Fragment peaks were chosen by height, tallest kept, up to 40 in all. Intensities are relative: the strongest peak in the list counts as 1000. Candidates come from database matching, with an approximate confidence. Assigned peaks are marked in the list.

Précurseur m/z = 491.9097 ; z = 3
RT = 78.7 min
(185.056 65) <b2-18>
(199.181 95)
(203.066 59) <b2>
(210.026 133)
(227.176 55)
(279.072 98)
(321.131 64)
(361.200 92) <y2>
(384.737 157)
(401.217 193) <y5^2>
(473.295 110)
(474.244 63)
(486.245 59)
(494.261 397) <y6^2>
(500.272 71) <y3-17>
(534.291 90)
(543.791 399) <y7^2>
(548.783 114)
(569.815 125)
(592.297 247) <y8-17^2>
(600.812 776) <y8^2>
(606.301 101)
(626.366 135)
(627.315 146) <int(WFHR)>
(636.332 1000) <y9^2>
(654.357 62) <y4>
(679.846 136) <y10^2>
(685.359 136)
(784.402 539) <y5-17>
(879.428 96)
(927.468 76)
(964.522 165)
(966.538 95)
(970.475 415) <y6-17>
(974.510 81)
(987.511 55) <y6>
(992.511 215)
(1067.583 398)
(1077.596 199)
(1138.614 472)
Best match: DSANVWFHRWR
Probability: 99%
Precursor mass error: +0.7 ppm
Share of listed intensity explained: 58%
From protein: Uncharacterized protein (CHLRE_09g398700v5, A0A2K3DCZ6)
Position in protein: 331-341
Neutral mass: 1472.707 Da

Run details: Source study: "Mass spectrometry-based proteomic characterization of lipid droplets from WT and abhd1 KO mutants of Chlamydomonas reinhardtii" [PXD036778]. Species sampled: Chlamydomonas reinhardtii. Lipid droplets were isolated from nitrogen-starved Chlamydomonas reinhardtii wild type and two abhd1 insertional knockout mutants. Label-free proteomics compares the LD protein composition between the mutants and wild type, with three replicates each. Lipid droplets isolated by sucrose gradient flotation from French-press lysed N-starved cells, detergent and salt washed, trypsin digested, nanoLC-MS/MS on Q Exactive HF, label-free. Experimental condition: material: isolated lipid droplets; treatment: nitrogen starvation; genotype: abhd1-1 knockout. Proteins were proteolysed with trypsin. Acquired on Q Exactive HF.